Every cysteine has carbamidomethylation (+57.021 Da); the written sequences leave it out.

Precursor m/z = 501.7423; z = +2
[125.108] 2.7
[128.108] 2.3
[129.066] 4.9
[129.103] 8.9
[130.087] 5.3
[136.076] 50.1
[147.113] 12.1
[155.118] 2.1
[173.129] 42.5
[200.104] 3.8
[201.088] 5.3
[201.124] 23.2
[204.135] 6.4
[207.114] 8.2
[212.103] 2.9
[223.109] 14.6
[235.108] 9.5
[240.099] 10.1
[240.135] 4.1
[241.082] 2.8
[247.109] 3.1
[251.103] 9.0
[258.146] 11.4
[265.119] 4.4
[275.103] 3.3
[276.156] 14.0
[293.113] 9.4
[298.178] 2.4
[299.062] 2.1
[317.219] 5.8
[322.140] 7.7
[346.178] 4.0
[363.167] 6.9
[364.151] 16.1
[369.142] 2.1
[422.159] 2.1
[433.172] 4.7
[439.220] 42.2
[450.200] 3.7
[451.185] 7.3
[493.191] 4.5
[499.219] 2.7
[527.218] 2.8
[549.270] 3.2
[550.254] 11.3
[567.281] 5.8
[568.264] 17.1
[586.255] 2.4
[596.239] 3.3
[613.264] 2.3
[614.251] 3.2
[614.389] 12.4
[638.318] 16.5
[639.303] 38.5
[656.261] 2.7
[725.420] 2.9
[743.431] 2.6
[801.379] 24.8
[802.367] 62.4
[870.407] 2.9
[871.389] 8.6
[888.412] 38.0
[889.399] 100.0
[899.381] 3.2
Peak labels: 147.113 is y1, 276.156 is y2, 439.220 is y3, 568.264 is y4, 639.303 is y5, 802.367 is y6, 889.399 is y7, 201.124 is b2, 129.103 is y1-H2O, 130.087 is y1-NH3, 258.146 is y2-H2O, 550.254 is y4-H2O, 871.389 is y7-H2O, 346.178 is b3-H2O, 173.129 is a2, 201.088 is internal AQ[+0.9840], 207.114 is internal YA-CO, 223.109 is internal SY-CO, 235.108 is internal YA, 251.103 is internal SY, 265.119 is internal Q[+0.9840]Y-CO, 293.113 is internal Q[+0.9840]Y, 322.140 is internal SYA, 364.151 is internal YAQ[+0.9840], 422.159 is internal Q[+0.9840]YE, 451.185 is internal SYAQ[+0.9840], 493.191 is internal AQ[+0.9840]YE, 527.218 is internal YAQ[+0.9840]Y, 136.076 is Imm-Y
Rank 1: ISYAQ[+0.9840]YEK [0.70]; ISYAQYEK selected as M+1 [0.20]
A deamidated peptide is hard to tell from a heavier isotope of the unmodified one.

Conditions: The origin of the sample is Homo sapiens. Protease used: trypsin. Fragmentation type: HCD.